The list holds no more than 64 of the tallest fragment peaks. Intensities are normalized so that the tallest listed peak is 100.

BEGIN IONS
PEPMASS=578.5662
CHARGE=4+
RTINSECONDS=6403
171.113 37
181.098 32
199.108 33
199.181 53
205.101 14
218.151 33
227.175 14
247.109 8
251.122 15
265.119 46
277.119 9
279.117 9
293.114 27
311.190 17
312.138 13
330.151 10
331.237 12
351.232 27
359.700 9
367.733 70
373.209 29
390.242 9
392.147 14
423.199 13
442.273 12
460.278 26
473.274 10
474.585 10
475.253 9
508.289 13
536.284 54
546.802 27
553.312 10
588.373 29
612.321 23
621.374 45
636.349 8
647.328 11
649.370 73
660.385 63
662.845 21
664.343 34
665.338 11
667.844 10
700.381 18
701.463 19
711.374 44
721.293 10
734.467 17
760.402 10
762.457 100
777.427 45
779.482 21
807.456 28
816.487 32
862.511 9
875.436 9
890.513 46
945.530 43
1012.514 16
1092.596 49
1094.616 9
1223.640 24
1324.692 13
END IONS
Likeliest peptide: LLDH(+57.02)ILQPTMFEDIKEIAK
Conf.: 50%
Alternatives: (+57.02)-LLDHILQPTMFEDIKEIAK (15%); LLD(+57.02)HILQPTMFEDIKEIAK (5%)
These differ only in where the modification sits.
Observed mass: 2310.236 Da
Identified fragments for the first candidate: {"218.15": "y2", "331.24": "y3", "460.28": "y4", "588.37": "y5", "701.46": "y6", "351.23": "y6^2+", "816.49": "y7", "945.53": "y8", "1092.60": "y9", "546.80": "y9^2+", "1223.64": "y10", "612.32": "y10^2+", "1324.69": "y11", "662.85": "y11^2+", "711.37": "y12^2+", "474.59": "y12^3+", "227.18": "b2", "536.28": "b4", "649.37": "b5", "762.46": "b6", "890.51": "b7", "442.27": "y4-H2O", "199.18": "a2", "508.29": "a4", "621.37": "a5", "171.11": "internal PT-CO", "181.10": "internal PT-H2O", "199.11": "internal PT", "251.12": "internal MF-CO", "277.12": "internal FE", "279.12": "internal MF", "312.14": "internal PTM-H2O", "330.15": "internal PTM", "392.15": "internal FED", "423.20": "internal LDH(+57.02)", "721.29": "internal PTMFED"}

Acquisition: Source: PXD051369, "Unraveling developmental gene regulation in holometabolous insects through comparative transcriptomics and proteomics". The sample under study is from Bombyx mori. Experimental condition: material: whole animal; time: pupa, day 3 post-pupation; stage: pupa. Proteolytic enzyme: trypsin. Instrument = Orbitrap Exploris 480; fragmentation = HCD.